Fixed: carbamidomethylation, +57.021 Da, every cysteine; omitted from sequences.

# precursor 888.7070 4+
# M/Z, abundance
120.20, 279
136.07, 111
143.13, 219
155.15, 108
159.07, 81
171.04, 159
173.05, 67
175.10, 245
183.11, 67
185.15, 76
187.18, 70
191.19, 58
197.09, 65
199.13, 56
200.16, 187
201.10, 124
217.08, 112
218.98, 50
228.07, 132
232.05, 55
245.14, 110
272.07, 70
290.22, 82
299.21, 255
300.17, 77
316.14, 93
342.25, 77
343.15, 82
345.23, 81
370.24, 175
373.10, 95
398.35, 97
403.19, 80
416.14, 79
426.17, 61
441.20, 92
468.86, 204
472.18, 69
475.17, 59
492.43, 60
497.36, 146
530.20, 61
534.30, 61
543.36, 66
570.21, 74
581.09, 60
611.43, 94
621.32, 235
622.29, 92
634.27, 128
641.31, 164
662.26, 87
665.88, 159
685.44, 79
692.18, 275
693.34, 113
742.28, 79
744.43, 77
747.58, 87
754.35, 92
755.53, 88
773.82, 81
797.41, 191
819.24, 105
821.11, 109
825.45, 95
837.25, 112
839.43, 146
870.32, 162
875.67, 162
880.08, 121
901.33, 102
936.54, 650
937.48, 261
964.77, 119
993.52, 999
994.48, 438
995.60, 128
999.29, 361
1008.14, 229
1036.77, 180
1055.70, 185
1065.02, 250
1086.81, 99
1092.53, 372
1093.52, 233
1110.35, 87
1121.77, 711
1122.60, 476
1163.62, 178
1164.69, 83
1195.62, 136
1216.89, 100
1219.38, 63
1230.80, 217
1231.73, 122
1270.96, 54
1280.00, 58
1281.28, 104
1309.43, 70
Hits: {"AVQAAEAIAPTRPHAGVESASLNFAVGPFASMLDR": 0.99}
Calculated monoisotopic mass: 3550.7991 Da
Intensity explained: 56%
Backbone bonds with an ion: 21 of 34
Residues the ladder does not order: A1-V2, P10-A20, L22-N23, F29-A30
What each peak is: 993.52 = y9 | 1121.77 = b23 2+ | 936.54 = y8 | 994.48 = y9 isotope | 1092.53 = y10 | 999.29 = b21-H2O 2+ | 120.20 = imm F | 937.48 = y8 isotope | 299.21 = b3 | 175.10 = y1 | 621.32 = y5 | 1093.52 = y10 isotope | 1008.14 = b21 2+ | 143.13 = a2 | 1230.80 = b25 2+ | 468.86 = y8 2+ | 797.41 = b24 3+ or a9 | 1055.70 = b22-H2O 2+ or y31-H2O 3+ | 1163.62 = y11 | 370.24 = b4 | 641.31 = b7 | 171.04 = b2 | 497.36 = y9 2+ | 839.43 = y7 | 964.77 = b20 2+ | 821.11 = b17 2+ or b25 3+ | 825.45 = b9 | 754.35 = b8 | 622.29 = y5 isotope | 441.20 = b5 | 1164.69 = y11 isotope | 290.22 = y2 | 403.19 = y3 | 342.25 = a4 | 570.21 = b6 | 272.07 = y2-H2O | 534.30 = y4

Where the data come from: The analysed material came from Mycolicibacterium smegmatis. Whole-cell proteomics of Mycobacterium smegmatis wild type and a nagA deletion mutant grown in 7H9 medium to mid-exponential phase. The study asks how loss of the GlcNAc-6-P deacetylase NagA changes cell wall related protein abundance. Conditions of this sample: material: whole cells; medium: Middlebrook 7H9; time: mid-exponential phase (OD600 0.8); genotype: nagA deletion mutant. The peptides come from proteins digested with trypsin. Instrument of acquisition: Orbitrap Fusion. Fragment m/z values are accurate only to about 0.5.